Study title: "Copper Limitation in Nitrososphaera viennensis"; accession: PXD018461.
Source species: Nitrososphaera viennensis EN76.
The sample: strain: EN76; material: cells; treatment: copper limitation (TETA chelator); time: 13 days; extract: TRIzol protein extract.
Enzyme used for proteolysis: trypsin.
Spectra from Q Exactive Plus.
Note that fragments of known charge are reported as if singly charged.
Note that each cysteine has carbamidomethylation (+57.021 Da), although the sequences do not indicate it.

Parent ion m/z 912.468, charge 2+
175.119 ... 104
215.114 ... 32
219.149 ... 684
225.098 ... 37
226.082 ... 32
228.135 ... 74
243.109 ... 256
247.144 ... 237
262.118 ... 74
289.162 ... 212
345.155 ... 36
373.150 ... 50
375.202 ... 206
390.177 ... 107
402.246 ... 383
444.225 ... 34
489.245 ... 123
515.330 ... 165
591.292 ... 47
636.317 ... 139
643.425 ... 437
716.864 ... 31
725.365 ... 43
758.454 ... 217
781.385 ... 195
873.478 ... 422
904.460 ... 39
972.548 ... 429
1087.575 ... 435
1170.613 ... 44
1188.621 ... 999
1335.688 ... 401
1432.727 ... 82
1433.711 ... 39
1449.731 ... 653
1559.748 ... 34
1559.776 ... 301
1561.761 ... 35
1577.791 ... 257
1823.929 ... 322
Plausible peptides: {"FVQNFTDVDDKIINR": 0.99}
Modified residues: none; Bond coverage: 13 of 14; Taxon: Nitrososphaera viennensis
Explained peaks: 175.119 y(1), 215.114 QN-CO internal, 219.149 a(2), 228.135 VQ internal, 243.109 QN internal, 247.144 b(2), 262.118 NF internal, 289.162 y(2), 375.202 b(3), 390.177 QNF internal, 402.246 y(3), 489.245 b(4), 515.330 y(4), 636.317 b(5), 643.425 y(5), 725.365 y(12)++, 758.454 y(6), 873.478 y(7), 972.548 y(8), 1087.575 y(9), 1170.613 y(10)-H2O, 1188.621 y(10), 1335.688 y(11), 1449.731 y(12), 1559.776 y(13)-H2O, 1577.791 y(13), 1823.929 p